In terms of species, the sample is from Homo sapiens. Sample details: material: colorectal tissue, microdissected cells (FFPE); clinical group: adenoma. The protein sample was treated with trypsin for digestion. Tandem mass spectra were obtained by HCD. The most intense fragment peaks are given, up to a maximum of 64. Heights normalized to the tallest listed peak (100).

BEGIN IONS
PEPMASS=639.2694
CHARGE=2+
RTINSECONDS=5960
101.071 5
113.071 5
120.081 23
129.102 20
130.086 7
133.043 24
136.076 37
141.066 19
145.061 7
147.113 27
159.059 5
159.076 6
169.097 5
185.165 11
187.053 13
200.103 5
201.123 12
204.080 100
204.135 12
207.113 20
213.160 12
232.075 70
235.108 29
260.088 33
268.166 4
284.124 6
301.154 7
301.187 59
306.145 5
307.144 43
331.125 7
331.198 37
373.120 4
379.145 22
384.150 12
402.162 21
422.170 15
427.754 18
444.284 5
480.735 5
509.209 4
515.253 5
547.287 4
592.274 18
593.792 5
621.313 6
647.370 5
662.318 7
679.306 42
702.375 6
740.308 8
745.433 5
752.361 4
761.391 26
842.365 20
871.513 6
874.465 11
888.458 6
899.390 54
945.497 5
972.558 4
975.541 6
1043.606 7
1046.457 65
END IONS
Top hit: C(cam)AFGYSGLDC(cam)K, probability 0.99
Calculated mass: 1276.5216 Da; Bonds covered: 8 of 10; From protein: Mucin-13 (MUC13, Q9H3R2); Protein positions: 406-416; Order not fixed by the main ion series: C1-A2, G7-L8
Labelled peaks: 147.113 -> y1 | 307.144 -> y2 | 422.170 -> y3 | 592.274 -> y5 | 679.306 -> y6 | 842.365 -> y7 | 899.390 -> y8 | 1046.457 -> y9 | 232.075 -> b2 | 379.145 -> b3 | 129.102 -> y1-H2O | 130.086 -> y1-NH3 | 133.043 -> a1 | 204.080 -> a2 | 145.061 -> internal SG | 120.081 -> immonium F | 136.076 -> immonium Y